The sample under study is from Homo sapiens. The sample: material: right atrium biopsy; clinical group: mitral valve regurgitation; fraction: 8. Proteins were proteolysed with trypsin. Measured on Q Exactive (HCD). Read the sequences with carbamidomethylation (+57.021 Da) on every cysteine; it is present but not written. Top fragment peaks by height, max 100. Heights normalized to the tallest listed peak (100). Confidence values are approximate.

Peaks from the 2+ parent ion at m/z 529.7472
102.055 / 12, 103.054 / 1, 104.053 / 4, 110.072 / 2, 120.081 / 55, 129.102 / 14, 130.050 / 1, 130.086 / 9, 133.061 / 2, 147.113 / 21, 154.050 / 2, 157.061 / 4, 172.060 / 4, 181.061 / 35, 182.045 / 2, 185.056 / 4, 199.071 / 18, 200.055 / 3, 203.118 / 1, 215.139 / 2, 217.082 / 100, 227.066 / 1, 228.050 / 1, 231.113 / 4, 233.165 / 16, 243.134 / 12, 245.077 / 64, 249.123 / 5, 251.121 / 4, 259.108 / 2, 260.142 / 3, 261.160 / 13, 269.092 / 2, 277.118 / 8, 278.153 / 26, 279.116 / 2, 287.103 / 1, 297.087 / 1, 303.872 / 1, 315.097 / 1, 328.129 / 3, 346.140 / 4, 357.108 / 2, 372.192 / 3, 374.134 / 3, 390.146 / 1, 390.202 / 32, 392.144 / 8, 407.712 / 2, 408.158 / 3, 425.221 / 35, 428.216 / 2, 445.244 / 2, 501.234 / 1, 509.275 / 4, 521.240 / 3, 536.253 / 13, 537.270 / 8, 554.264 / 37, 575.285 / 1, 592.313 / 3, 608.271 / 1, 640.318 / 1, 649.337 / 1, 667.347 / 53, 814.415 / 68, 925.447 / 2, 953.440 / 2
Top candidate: DEFLEFMK
Probability: 99%
PTMs: none
Formula: C49H71N9O15S
Calculated monoisotopic mass: 1057.4790 Da
Error: +0.8 ppm
Cleavages seen: 6 of 7
Protein match: Troponin C, slow skeletal and cardiac muscles (TNNC1, P63316)
Taxon: Homo sapiens
Explained peaks: 102.055 (imm E), 104.053 (imm M), 120.081 (imm F), 129.102 (y1-H2O), 130.086 (y1-NH3), 147.113 (y1), 215.139 (internal LE-CO), 217.082 (a2), 227.066 (b2-H2O), 233.165 (internal FL-CO), 243.134 (internal LE), 245.077 (b2), 249.123 (internal EF-CO), 251.121 (internal FM-CO), 259.108 (internal EF-H2O), 260.142 (y2-H2O), 261.160 (internal FL), 277.118 (internal EF), 278.153 (y2), 279.116 (internal FM), 372.192 (internal EFL-H2O), 374.134 (b3-H2O), 390.146 (internal EFM-H2O), 390.202 (internal EFL), 392.144 (b3), 407.712 (y6 2+), 408.158 (internal EFM), 425.221 (y3), 521.240 (internal LEFM), 536.253 (y4-H2O), 537.270 (internal FLEF), 554.264 (y4), 649.337 (y5-H2O), 667.347 (y5), 814.415 (y6), 925.447 (y7-H2O)